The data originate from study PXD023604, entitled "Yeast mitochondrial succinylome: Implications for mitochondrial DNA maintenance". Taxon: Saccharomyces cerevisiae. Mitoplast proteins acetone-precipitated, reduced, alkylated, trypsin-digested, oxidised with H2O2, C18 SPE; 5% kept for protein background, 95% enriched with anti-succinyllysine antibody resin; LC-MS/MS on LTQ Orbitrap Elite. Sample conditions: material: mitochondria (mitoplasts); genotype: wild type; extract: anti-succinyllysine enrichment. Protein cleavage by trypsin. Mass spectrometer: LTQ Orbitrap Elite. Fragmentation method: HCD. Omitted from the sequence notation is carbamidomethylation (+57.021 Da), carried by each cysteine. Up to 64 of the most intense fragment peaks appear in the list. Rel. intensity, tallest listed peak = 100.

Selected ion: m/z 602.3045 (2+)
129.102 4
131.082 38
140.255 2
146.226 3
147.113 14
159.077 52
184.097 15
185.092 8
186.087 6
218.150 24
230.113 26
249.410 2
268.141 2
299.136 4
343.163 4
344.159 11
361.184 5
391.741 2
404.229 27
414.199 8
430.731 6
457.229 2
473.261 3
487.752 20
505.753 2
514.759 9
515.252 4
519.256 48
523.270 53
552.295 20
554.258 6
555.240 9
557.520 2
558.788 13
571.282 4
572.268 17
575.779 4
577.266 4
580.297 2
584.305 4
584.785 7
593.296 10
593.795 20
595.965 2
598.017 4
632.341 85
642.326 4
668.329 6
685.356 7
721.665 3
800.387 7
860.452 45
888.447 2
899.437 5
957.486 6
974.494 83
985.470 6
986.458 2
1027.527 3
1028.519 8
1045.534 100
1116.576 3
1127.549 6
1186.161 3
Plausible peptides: {"SAANK(+100.02)LDWAK": 0.99}
PTMs: succinylation on K5 | Formula: C53H82N14O18 | Monoisotopic mass: 1202.5932 Da | Error: +1.1 ppm | Explained intensity: 83% | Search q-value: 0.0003 | Precursor neutral mass: 1202.594 Da | Residues the ladder does not order: none
Assignments: 129.102 is y1-H2O+; 131.082 is a2+; 147.113 is y1+; 159.077 is b2+; 186.087 is AN internal; 218.150 is y2+; 230.113 is b3+; 343.163 is NK(+100.02) internal; 344.159 is b4+; 404.229 is y3+; 414.199 is ANK(+100.02) internal; 430.731 is y6++; 457.229 is K(+100.02)LD internal; 487.752 is y7++; 514.759 is y8-NH3++; 519.256 is y4+; 523.270 is y8++; 554.258 is b5-H2O+; 555.240 is b5-NH3+; 558.788 is y9++; 572.268 is b5+; 593.296 is parent-H2O++; 593.795 is parent-NH3++; 632.341 is y5+; 668.329 is b6-NH3+; 685.356 is b6+; 800.387 is b7+; 860.452 is y6+; 974.494 is y7+; 986.458 is b8+; 1027.527 is y8-H2O+; 1045.534 is y8+; 1116.576 is y9+